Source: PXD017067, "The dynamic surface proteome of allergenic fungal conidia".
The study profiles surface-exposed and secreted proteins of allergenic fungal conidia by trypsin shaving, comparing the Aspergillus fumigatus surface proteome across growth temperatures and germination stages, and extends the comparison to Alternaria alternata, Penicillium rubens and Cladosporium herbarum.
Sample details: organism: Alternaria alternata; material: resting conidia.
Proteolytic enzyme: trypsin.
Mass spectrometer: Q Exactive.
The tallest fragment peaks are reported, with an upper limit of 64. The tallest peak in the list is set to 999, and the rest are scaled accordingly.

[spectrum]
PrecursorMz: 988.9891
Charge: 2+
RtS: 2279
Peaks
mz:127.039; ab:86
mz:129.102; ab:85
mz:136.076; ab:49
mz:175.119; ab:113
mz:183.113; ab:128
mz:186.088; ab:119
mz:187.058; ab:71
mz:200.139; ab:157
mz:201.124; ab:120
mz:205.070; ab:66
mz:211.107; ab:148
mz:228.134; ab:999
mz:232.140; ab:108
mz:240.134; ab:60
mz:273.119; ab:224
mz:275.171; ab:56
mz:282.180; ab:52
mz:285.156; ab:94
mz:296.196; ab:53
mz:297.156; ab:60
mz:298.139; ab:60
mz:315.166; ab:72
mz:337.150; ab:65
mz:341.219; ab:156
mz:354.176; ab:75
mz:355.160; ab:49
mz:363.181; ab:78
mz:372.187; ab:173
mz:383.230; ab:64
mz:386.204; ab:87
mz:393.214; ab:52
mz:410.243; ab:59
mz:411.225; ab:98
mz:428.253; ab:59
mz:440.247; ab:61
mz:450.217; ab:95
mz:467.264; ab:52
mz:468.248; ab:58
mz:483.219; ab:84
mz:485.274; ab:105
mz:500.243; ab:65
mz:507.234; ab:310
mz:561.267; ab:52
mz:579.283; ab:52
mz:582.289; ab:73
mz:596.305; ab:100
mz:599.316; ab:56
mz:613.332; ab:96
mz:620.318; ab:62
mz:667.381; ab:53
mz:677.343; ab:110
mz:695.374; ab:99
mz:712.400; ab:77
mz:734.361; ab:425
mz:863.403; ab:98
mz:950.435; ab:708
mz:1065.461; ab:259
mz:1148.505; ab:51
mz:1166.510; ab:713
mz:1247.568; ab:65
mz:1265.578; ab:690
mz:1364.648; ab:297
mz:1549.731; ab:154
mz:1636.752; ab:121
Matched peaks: 175.119 y1 | 232.140 y2 | 363.181 y3 | 450.217 y4 | 507.234 y5 | 620.318 y6 | 677.343 y7 | 734.361 y8 | 863.403 y9 | 950.435 y10 | 1065.461 y11 | 1166.510 y12 | 1265.578 y13 | 1364.648 y14 | 1549.731 y16 | 1636.752 y17 | 228.134 b2 | 341.219 b3 | 428.253 b4 | 485.274 b5 | 613.332 b6 | 712.400 b7 | 1148.505 y12-H2O | 1247.568 y13-H2O | 211.107 b2-NH3 | 410.243 b4-H2O | 411.225 b4-NH3 | 467.264 b5-H2O | 468.248 b5-NH3 | 596.305 b6-NH3 | 695.374 b7-NH3 | 200.139 a2 | 183.113 LS-H2O internal | 186.088 GQ internal | 201.124 LS internal | 273.119 SGQ internal | 285.156 GQV internal | 297.156 NLS-H2O internal | 315.166 NLS internal | 372.187 NLSG internal | 386.204 LSGQ internal
Peptide call: LNLSGQVVTDSEGGIGSMGR (0.99)
Modified residues: none
Chemical formula: C80H137N25O31S
Calculated mass: 1975.9633 Da
Precursor error: +0.2 ppm
Matched intensity: 84%
Bond coverage: 18 of 19
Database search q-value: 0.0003
Observed mass: 1975.964 Da